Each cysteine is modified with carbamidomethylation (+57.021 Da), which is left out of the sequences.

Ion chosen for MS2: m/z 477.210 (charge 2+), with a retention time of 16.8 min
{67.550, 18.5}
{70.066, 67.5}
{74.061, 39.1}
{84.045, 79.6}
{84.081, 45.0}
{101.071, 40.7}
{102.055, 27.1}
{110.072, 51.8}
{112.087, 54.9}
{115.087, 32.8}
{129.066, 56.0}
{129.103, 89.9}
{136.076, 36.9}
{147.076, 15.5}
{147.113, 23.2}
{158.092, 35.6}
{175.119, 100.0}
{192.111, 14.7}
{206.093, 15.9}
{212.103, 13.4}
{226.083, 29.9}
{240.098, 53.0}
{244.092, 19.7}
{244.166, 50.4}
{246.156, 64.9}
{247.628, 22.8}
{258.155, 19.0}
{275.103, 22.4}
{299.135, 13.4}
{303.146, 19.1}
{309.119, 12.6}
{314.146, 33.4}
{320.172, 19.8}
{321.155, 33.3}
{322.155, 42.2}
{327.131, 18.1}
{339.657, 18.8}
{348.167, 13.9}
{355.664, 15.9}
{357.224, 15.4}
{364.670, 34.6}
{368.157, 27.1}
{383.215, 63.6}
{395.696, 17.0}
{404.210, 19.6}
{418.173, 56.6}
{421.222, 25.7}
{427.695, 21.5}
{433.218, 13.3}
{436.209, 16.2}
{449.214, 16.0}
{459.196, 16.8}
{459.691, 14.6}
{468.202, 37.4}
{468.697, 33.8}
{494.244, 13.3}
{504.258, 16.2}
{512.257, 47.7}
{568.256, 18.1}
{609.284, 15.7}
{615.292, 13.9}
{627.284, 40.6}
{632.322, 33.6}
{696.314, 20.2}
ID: (-17.03)-QNTDEHAR
Estimated confidence: 0.90
PTMs: cyclisation to pyroglutamate on the N-terminus
Molecular formula: C37H56N14O16
Monoisotopic mass: 952.3999 Da
Intensity explained: 45%
Backbone bonds with an ion: 6 of 7
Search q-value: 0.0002
Neutral mass: 952.405 Da
Identified fragments:
- y1, 175.119
- y2, 246.156
- y3, 383.215
- y4, 512.257
- y5, 627.284
- y5++, 314.146
- y6++, 364.670
- b2, 226.083
- b3, 327.131
- y1-NH3, 158.092
- y4-H2O, 494.244
- y4-H2O++, 247.628
- y6-H2O++, 355.664
- b3-H2O, 309.119
- a1, 84.045
- a3, 299.135
- precursor-H2O++, 468.202
- precursor-NH3++, 468.697
- Imm-T, 74.061
- Imm-Q, 101.071
- Imm-E, 102.055
- Imm-H, 110.072
- Imm-R-NH3, 112.087

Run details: Taxon: Homo sapiens. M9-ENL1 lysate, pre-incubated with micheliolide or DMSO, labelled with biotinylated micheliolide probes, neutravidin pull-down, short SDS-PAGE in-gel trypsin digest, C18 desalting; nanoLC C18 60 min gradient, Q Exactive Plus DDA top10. Recorded for this sample: strain: M9-ENL1; material: cell lysate; extract: neutravidin pull-down with biotinylated micheliolide probe. Digest: trypsin. Tandem mass spectra were obtained on Q Exactive Plus by means of HCD fragmentation.